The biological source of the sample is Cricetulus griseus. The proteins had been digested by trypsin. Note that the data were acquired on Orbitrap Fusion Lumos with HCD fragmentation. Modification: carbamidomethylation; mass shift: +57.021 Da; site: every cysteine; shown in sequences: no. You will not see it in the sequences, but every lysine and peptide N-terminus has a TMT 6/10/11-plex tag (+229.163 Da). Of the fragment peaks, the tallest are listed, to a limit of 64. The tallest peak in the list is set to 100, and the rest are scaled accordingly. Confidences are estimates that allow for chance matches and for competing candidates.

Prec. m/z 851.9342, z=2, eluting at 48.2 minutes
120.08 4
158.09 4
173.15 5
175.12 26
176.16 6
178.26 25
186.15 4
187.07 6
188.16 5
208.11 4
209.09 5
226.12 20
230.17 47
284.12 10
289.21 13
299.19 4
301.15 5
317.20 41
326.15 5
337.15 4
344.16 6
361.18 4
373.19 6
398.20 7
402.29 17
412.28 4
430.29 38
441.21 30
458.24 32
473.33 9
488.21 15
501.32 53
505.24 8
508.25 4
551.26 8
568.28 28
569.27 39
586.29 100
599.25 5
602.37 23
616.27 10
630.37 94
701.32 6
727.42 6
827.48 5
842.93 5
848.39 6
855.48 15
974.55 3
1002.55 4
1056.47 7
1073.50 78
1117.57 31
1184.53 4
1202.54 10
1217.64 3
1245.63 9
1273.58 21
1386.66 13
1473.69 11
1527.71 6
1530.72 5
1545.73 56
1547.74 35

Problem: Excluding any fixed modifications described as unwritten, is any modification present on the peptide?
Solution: None.

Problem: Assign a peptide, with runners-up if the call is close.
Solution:
  SLAEPQFDQPGER	0.99

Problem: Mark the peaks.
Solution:
175.12 → y1
361.18 → y3
458.24 → y4
586.29 → y5
701.32 → y6
848.39 → y7
1073.50 → y9
1202.54 → y10
1273.58 → y11
1386.66 → y12
317.20 → b1
430.29 → b2
501.32 → b3
630.37 → b4
727.42 → b5
855.48 → b6
1002.55 → b7
1117.57 → b8
1245.63 → b9
158.09 → y1-NH3
344.16 → y3-NH3
441.21 → y4-NH3
568.28 → y5-H2O
569.27 → y5-NH3
1056.47 → y9-NH3
1184.53 → y10-H2O
412.28 → b2-H2O
289.21 → a1
402.29 → a2
473.33 → a3
602.37 → a4
827.48 → a6
974.55 → a7
1217.64 → a9
842.93 → p-H2O(2+)
187.07 → int GE
226.12 → int PQ
284.12 → int PGE
373.19 → int PQF
488.21 → int PQFD
616.27 → int PQFDQ
120.08 → immonium F
230.17 → tag ion